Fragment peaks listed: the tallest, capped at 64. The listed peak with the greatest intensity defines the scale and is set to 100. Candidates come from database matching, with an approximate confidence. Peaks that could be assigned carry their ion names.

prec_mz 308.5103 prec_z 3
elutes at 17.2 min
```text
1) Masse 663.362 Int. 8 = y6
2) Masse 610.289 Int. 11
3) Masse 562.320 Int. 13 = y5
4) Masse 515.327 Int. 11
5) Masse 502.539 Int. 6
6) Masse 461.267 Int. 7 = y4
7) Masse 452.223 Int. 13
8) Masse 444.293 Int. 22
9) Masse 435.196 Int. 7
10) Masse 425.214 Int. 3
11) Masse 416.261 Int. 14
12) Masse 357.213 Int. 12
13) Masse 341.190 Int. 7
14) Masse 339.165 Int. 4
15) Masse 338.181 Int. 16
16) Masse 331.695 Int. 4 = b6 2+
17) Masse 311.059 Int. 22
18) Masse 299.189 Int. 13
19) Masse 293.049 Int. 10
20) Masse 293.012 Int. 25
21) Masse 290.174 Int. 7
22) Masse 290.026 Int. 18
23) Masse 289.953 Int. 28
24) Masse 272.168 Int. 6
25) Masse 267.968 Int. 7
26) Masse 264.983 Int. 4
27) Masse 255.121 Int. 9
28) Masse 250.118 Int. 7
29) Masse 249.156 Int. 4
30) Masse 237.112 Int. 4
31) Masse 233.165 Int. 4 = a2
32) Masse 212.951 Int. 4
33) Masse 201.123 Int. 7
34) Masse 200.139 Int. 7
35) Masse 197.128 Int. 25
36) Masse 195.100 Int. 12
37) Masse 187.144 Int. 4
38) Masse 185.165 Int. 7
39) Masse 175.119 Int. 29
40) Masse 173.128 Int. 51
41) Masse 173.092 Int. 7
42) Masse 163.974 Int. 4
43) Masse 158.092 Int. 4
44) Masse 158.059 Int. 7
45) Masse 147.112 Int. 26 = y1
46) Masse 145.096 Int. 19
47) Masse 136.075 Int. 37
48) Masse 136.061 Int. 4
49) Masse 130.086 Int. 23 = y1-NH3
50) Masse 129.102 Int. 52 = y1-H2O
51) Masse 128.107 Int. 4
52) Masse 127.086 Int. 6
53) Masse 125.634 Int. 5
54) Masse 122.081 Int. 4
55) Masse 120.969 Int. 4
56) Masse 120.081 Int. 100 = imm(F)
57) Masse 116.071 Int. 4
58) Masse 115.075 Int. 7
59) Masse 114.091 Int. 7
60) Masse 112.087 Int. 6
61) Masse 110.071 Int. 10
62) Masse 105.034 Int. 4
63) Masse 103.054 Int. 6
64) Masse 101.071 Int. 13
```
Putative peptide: FLTTAKDK (prob. 98%)
Formula: C42H70N10O13; Bond coverage: 5 of 7; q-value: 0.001; Species: Homo sapiens; Residues the ladder does not order: F1-L2, A5-K6

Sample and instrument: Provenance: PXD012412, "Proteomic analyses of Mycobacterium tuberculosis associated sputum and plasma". Organisms in this study: Mycobacterium tuberculosis and Homo sapiens. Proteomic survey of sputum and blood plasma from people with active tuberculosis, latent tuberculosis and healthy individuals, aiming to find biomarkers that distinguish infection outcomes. Sample details: material: blood plasma; extract: FASP tryptic digest. Cleaved with trypsin. The peptide ions were fragmented by HCD; the mass spectrometer was Q Exactive.